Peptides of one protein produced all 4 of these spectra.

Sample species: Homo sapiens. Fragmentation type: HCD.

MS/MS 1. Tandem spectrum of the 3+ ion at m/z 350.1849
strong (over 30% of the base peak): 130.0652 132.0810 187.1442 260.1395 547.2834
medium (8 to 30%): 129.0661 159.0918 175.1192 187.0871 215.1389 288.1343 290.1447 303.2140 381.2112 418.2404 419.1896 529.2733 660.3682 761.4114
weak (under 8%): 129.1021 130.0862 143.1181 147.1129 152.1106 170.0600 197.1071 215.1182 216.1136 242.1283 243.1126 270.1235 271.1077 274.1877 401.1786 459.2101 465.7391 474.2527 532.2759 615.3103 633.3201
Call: TWTLEDRK
Probability correct: 0.99
Close rivals: none
Peaks accounted for: y4+ = 547.2834 | TL-CO internal = 187.1442 | a2+ = 260.1395 | b2+ = 288.1343 | y5+ = 660.3682 | TL internal = 215.1389 | y2+ = 303.2140 | y3+ = 418.2404 | immonium W = 159.0918 | y6++ = 381.2112 | y4-H2O+ = 529.2733 | y6+ = 761.4114 | EDR internal = 401.1786 | b2-H2O+ = 270.1235 | y2++ = 152.1106 | y7++ = 474.2527 | TLED internal = 459.2101 | y1+ = 147.1129 | y7-NH3++ = 465.7391 | y1-H2O+ = 129.1021 | y1-NH3+ = 130.0862

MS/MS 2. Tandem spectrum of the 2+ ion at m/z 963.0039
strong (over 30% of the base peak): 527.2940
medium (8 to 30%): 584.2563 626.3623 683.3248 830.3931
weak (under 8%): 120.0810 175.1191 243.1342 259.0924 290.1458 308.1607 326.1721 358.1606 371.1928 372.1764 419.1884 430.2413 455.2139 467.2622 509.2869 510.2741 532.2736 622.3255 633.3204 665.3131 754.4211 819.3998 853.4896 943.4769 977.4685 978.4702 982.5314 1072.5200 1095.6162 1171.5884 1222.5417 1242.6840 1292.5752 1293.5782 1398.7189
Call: (pyro)-QTLEEVFIEVQVPPGTR
Probability correct: 0.99
Close rivals: none
Peaks accounted for: y5+ = 527.2940 | b6+ = 683.3248 | b5+ = 584.2563 | y6+ = 626.3623 | b7+ = 830.3931 | y9+ = 982.5314 | y7+ = 754.4211 | b8+ = 943.4769 | y8+ = 853.4896 | EE internal = 259.0924 | y5-H2O+ = 509.2869 | y11+ = 1242.6840 | b4+ = 455.2139 | y10+ = 1095.6162 | y1+ = 175.1191 | LE internal = 243.1342 | b9+ = 1072.5200 | y4+ = 430.2413 | b3-H2O+ = 308.1607 | LEE internal = 372.1764 | b3+ = 326.1721 | EEV internal = 358.1606 | b12+ = 1398.7189 | immonium F = 120.0810 | b6-H2O+ = 665.3131 | b10+ = 1171.5884

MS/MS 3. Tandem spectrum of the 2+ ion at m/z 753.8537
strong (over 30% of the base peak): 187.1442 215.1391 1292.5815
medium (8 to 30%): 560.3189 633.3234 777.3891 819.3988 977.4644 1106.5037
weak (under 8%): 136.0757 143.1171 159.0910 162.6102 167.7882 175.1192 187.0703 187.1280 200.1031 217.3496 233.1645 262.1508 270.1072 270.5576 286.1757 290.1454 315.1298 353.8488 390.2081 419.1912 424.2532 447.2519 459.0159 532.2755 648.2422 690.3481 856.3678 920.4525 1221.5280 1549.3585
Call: TIADEGTWTLEDR
Probability correct: 0.99
Close rivals: none
Peaks accounted for: a2+ = 187.1442 | b2+ = 215.1391 | y11+ = 1292.5815 | y8+ = 977.4644 | y6+ = 819.3988 | y5+ = 633.3234 | y9+ = 1106.5037 | y1+ = 175.1192 | y10+ = 1221.5280 | y4+ = 532.2755 | y7+ = 920.4525 | y3+ = 419.1912 | y2+ = 290.1454 | b8-H2O+ = 856.3678 | immonium W = 159.0910 | AD internal = 187.0703 | b3+ = 286.1757

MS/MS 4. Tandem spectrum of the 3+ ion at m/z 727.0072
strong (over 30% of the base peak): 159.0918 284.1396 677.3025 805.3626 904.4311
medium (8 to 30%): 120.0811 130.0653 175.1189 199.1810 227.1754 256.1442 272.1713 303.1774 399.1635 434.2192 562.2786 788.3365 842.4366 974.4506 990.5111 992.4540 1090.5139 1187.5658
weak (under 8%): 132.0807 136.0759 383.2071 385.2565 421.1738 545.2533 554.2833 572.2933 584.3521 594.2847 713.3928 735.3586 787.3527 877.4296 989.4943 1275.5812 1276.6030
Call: LLESEYAADPWVQDQMQR
Probability correct: 0.99
Close rivals: none
Peaks accounted for: y6+ = 805.3626 | y5+ = 677.3025 | PW internal = 284.1396 | y7+ = 904.4311 | immonium W = 159.0918 | y4+ = 562.2786 | a2+ = 199.1810 | y1+ = 175.1189 | b2+ = 227.1754 | y3+ = 434.2192 | y6-NH3+ = 788.3365 | b9+ = 992.4540 | PW-CO internal = 256.1442 | y9+ = 1187.5658 | DPW internal = 399.1635 | y2+ = 303.1774 | b9-H2O+ = 974.4506 | y8+ = 1090.5139 | b11+ = 1275.5812 | b5+ = 572.2933 | immonium Y = 136.0759 | y4-NH3+ = 545.2533 | PWV internal = 383.2071 | YAAD internal = 421.1738 | b6+ = 735.3586 | y9++ = 594.2847 | b5-H2O+ = 554.2833 | b8+ = 877.4296 | y6-H2O+ = 787.3527

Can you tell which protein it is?
NudC domain-containing protein 2 (NUDCD2, Q8WVJ2).

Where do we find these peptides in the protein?
QTLEEVFIEVQVPPGTR (23-39), TIADEGTWTLEDR (70-82), TWTLEDRK (76-83), LLESEYAADPWVQDQMQR (103-120).

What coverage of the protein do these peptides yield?
Coverage 31% (49/157 residues).